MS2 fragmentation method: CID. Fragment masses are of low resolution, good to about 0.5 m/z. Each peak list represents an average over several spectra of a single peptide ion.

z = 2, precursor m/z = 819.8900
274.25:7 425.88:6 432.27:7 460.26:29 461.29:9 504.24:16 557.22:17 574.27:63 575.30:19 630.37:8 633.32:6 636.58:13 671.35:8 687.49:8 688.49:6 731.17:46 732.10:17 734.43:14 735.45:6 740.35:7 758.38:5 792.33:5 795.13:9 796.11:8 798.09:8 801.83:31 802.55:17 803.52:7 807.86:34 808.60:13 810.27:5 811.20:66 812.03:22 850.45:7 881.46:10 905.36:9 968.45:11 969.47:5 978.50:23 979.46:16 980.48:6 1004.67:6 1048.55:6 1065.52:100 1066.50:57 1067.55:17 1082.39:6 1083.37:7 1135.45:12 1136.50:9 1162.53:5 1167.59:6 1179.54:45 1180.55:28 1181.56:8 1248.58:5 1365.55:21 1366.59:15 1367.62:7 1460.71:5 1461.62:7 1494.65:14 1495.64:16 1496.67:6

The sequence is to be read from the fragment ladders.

The precursor ion (m/z 819.8900, charge 2+) has a neutral mass of 1637.765 Da.

y series read C-terminus first; origin at water plus a proton (19.018):
y? 504.24: +485.22 = residues not identified by this step
y? 633.32: +129.08 = E
y? 734.43: +101.11 = T
y? 881.46: +147.03 = F
y? 968.45: +86.99 = S
y? 1065.52: +97.07 = P
y? 1179.54: +114.02 = N
y? 1365.55: +186.01 = a mass that would fit W, or A + D, or E + G, or S + V
Taking the last y ion from MH+ leaves 273.22 = E with the terminal +144.10

Stepping through the b ions from the N-terminus, beginning from a proton (1.007):
b1 274.25: +273.24 = E with the terminal +144.10
b? 460.26: +186.01 = a mass that would fit W, or A + D, or E + G, or S + V
b? 574.27: +114.01 = N
b? 671.35: +97.08 = P
b? 758.38: +87.03 = S
b? 905.36: +146.98 = F
b? 1135.45: +230.09 = a mass that would fit D + D, or E + T, or M + V
b? 1248.58: +113.13 = L/I
The last b ion falls 372.18 short of MH+ minus water, which corresponds to maybe W + W

Sequence with mass gaps: (+144.10)-E{186.01}NPSFTEL{372.18}. L stands for leucine or isoleucine, which have the same mass.

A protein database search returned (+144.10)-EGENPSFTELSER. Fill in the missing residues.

The gap of 186.01 is GE, calculated 186.064.
The gap of 372.18 is SER, calculated 372.176.
Total: 1637.765 Da calculated, 1637.765 Da from the precursor.

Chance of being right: 99%
Peak identities:
- 504.24: y4
- 633.32: y5
- 734.43: y6
- 881.46: y7
- 968.45: y8
- 1065.52: y9
- 1179.54: y10
- 1365.55: y12
- 274.25: b1
- 460.26: b3
- 574.27: b4
- 671.35: b5
- 758.38: b6
- 905.36: b7
- 1135.45: b9
- 1248.58: b10
- 1048.55: y9-NH3
- 1162.53: y10-NH3
- 557.22: b4-NH3
- 740.35: b6-H2O
- 978.50: a8
- 811.20: prec-H2O 2+
- 461.29: b3 isotope
- 575.30: b4 isotope
- 735.45: y6 isotope
- 969.47: y8 isotope
- 1066.50: y9 isotope
- 1136.50: b9 isotope
- 1180.55: y10 isotope
- 1366.59: y12 isotope